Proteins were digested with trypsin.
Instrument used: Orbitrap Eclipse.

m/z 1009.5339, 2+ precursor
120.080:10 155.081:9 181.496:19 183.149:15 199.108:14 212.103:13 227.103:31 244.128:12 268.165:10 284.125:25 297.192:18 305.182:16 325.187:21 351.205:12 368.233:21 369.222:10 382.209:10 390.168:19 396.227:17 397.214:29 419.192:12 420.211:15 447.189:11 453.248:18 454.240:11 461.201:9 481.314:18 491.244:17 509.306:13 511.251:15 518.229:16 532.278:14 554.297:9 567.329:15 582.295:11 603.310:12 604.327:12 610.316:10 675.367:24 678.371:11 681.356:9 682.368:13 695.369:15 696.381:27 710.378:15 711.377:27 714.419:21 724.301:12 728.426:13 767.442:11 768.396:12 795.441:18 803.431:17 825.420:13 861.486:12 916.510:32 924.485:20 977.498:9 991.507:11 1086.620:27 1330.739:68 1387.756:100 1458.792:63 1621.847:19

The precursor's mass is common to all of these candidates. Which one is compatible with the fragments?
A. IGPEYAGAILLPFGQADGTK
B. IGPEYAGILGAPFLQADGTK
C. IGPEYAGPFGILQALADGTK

Candidate C.

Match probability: 0.99
Fragment ions: 305.18 -> y3 | 420.21 -> y4 | 491.24 -> y5 | 604.33 -> y6 | 675.37 -> y7 | 803.43 -> y8 | 916.51 -> y9 | 1086.62 -> y11 | 1330.74 -> y13 | 1387.76 -> y14 | 1458.79 -> y15 | 1621.85 -> y16 | 924.49 -> y18 2+ | 268.17 -> b3 | 397.21 -> b4 | 155.08 -> internal GP | 199.11 -> internal PE-CO | 227.10 -> internal PE | 284.13 -> internal GPE | 390.17 -> internal PEY | 447.19 -> internal GPEY | 461.20 -> internal PEYA | 120.08 -> imm(F)